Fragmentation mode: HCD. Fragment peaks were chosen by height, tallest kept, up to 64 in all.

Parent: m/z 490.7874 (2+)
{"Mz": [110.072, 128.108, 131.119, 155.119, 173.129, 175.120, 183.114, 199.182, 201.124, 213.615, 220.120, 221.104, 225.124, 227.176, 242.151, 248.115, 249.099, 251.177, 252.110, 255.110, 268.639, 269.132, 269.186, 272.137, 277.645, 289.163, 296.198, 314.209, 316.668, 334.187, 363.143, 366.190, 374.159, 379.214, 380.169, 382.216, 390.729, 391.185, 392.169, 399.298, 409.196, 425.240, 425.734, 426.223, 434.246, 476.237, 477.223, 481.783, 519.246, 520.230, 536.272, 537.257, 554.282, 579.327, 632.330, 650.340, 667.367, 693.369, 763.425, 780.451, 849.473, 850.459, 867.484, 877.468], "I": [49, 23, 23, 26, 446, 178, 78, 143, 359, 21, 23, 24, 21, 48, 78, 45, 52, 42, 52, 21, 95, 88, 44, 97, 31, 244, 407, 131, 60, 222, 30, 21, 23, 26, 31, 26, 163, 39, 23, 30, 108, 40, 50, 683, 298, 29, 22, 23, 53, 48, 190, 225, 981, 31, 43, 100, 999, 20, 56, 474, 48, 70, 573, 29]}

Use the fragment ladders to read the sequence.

The precursor appears at m/z 490.7874 with charge 2+; its neutral mass is 979.560 Da.

Stepping through the y ions from the C-terminus, beginning from water plus a proton (19.018):
y1 175.120: +156.102 = R
y2 289.163: +114.043 = N
y3 426.223: +137.060 = H
y4 554.282: +128.059 = Q
y5 667.367: +113.085 = L/I
y6 780.451: +113.084 = L/I
y7 867.484: +87.033 = S
The whole peptide (MH+) lies 113.08 above the last y ion, matching L/I

b ions in order from the N-terminus, measured from a proton (1.007):
b2 201.124: +200.117 = tentatively L/I + S, or T + V, order unknown
b3 314.209: +113.085 = L/I

This spectrum was matched to ISLLQHNR, which has a computed mass of 979.556 Da. The mass differences alone cannot distinguish L from I.

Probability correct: 0.99
Annotated peaks: {"Imm-H": 110.072, "a2+": 173.129, "y1+": 175.120, "b2-H2O+": 183.114, "internal LL-CO": 199.182, "b2+": 201.124, "internal LL": 227.176, "internal LQ": 242.151, "internal HN": 252.110, "y4-NH3++": 269.132, "y2-NH3+": 272.137, "y4++": 277.645, "y2+": 289.163, "b3-H2O+": 296.198, "b3+": 314.209, "y5++": 334.187, "internal LQH": 379.214, "internal QHN": 380.169, "y6-NH3++": 382.216, "y6++": 390.729, "y3-NH3+": 409.196, "y7-H2O++": 425.240, "y7-NH3++": 425.734, "y3+": 426.223, "y7++": 434.246, "prec-H2O++": 481.783, "y4-H2O+": 536.272, "y4-NH3+": 537.257, "y4+": 554.282, "y5-NH3+": 650.340, "y5+": 667.367, "y6-NH3+": 763.425, "y6+": 780.451, "y7-H2O+": 849.473, "y7-NH3+": 850.459, "y7+": 867.484}